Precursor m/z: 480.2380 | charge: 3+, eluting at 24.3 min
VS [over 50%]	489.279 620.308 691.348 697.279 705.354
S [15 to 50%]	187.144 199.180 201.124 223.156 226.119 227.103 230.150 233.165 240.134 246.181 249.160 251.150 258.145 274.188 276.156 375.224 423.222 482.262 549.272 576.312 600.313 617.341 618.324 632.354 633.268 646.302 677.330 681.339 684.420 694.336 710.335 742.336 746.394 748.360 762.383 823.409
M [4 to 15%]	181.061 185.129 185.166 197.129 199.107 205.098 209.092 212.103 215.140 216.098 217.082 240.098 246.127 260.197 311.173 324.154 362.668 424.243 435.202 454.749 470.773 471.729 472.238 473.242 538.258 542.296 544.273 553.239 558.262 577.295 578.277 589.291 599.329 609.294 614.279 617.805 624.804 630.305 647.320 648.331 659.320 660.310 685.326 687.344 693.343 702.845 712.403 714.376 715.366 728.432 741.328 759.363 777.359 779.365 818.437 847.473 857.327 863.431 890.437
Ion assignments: y2 = 276.156, y3 = 375.224, y4 = 549.272, y5 = 620.308, y6 = 691.348, y7 = 762.383, y8 = 863.431, y11(2+) = 617.805, b2 = 205.098, b6 = 677.330, b7 = 748.360, b9 = 890.437, y2-H2O = 258.145, y11-NH3(2+) = 609.294, b6-H2O = 659.320
Peptide call: GFNKETAAAC[+71.0371]VEK
Confidence in the match: fairly high, 90%
Lower-ranked matches: none
PTMs: propionamide on C10
Calculated monoisotopic mass: 1437.6922 Da
Precursor error: -0.0 ppm
Bond coverage: 8 of 12
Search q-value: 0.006
Protein match: Translin (TSN, Q15631)
Location: 216-228
Precursor neutral mass: 1437.692 Da
Order taken from the database: G1-F2, N3-E5, E12-K13

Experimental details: The sample was prepared from Homo sapiens. Recorded for this sample: health: colorectal cancer. Proteins were proteolysed with trypsin. Recorded with HCD fragmentation (instrument: Q Exactive).